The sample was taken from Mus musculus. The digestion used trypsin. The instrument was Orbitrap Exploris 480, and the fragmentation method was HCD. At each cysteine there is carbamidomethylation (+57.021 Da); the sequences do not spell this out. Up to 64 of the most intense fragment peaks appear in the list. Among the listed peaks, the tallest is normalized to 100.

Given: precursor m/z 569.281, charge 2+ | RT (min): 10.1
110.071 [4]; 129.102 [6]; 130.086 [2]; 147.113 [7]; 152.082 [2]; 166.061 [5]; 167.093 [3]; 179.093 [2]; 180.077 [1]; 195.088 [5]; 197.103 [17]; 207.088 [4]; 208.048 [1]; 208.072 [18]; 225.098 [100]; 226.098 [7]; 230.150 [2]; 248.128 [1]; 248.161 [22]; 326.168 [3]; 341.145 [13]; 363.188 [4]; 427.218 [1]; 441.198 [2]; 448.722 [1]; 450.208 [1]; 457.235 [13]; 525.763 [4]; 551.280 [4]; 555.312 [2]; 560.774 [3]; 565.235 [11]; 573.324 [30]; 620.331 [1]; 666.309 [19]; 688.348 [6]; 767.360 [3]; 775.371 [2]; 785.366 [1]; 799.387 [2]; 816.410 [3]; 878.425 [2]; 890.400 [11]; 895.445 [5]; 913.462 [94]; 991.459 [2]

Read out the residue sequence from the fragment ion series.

At charge 2+, a precursor m/z of 569.281 gives a neutral mass of 1136.547 Da.

y series, read from the C-terminus, beginning at water plus a proton (19.018):
y1 147.113: +128.095 = K
y2 248.161: +101.048 = T
y3 363.188: +115.027 = D
y5 573.324: +210.136 = possibly L/I + P (order not shown)
y6 688.348: +115.024 = D
y7 816.410: +128.062 = Q
y8 913.462: +97.052 = P
Difference between MH+ and the last y ion: 224.09 = possibly H + S (order not shown)

b series, N-terminal residue first, counted from a proton (1.007):
b2 225.098: +224.091 = possibly H + S (order not shown)
b4 450.208: +225.110 = possibly P + Q (order not shown)
b5 565.235: +115.027 = D
b7 775.371: +210.136 = possibly L/I + P (order not shown)
b8 890.400: +115.029 = D
Delta mass, final b ion to full peptide (MH+ minus water): 229.14 = possibly K + T (order not shown)

Putting the steps together: [224.091]PQD[210.136]DTK. This is not a full sequence.

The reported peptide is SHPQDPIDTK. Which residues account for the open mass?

Gap 224.091 -> SH (224.091)
Gap 210.136 -> PI (210.137)
Peptide mass: 1136.546 Da (calculated).

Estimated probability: 0.99
Fragment assignments: 110.071 is H immonium, 129.102 is y1-H2O, 130.086 is y1-NH3, 147.113 is y1, 197.103 is a2, 207.088 is b2-H2O, 225.098 is b2, 230.150 is y2-H2O, 248.161 is y2, 326.168 is internal-DPI, 341.145 is internal-PQD, 363.188 is y3, 427.218 is internal-PIDT, 441.198 is internal-DPID, 448.722 is y8-NH3^2+, 450.208 is b4, 457.235 is y8^2+, 525.763 is y9^2+, 551.280 is internal-PQDPI, 555.312 is y5-H2O, 565.235 is b5, 573.324 is y5, 666.309 is internal-PQDPID, 688.348 is y6, 775.371 is b7, 799.387 is y7-NH3, 816.410 is y7, 890.400 is b8, 895.445 is y8-H2O, 913.462 is y8